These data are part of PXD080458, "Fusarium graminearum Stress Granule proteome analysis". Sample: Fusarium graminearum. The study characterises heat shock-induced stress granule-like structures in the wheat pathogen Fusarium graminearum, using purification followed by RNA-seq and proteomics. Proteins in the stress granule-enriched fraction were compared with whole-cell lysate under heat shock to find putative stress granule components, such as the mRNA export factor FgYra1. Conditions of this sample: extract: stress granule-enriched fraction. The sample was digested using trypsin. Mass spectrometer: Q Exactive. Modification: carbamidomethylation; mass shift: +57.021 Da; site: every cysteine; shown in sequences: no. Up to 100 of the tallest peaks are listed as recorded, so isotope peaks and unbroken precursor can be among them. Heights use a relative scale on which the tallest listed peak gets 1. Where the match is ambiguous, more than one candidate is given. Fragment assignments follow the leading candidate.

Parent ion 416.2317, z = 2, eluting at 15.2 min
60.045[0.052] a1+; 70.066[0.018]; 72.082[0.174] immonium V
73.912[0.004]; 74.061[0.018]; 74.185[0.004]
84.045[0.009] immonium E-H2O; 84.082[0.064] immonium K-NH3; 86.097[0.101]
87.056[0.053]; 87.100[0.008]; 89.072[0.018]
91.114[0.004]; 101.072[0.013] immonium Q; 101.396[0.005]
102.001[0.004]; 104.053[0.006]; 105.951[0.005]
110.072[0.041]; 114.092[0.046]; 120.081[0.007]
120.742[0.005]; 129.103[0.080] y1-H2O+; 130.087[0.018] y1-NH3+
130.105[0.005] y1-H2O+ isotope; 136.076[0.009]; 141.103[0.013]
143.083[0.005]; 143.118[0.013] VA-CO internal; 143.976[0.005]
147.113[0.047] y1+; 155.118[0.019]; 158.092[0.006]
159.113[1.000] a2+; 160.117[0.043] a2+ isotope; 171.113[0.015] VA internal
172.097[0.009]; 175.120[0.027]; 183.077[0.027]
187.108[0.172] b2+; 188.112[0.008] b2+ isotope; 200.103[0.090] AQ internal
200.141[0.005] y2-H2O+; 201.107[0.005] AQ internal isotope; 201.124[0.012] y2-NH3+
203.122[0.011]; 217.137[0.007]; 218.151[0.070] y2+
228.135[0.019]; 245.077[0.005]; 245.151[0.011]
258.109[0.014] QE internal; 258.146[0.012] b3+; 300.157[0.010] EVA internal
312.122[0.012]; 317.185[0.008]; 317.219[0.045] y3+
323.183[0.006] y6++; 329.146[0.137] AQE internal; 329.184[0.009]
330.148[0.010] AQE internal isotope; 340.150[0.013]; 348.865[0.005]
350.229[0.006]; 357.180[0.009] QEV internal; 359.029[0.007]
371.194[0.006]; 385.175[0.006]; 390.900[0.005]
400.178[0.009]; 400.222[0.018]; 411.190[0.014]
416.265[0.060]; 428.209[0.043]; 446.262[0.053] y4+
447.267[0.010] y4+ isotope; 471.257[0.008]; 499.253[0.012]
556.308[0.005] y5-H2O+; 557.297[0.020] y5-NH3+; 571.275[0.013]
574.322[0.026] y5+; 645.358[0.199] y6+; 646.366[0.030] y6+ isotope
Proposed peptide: SVAQEVAK
Match confidence: high, 99%
Alternative assignments: nothing close
Modifications: none; Elemental formula: C35H62N10O13; Monoisotopic mass: 830.4498 Da; Error: -1.1 ppm; Matched intensity: 76%; Cleavages seen: 6 of 7; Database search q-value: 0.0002; Protein match: Probable electron transfer flavoprotein subunit alpha (FUG_LOCUS511957, A0A2H3HMG7); Organism: Gibberella zeae; Order not fixed by the main ion series: S1-V2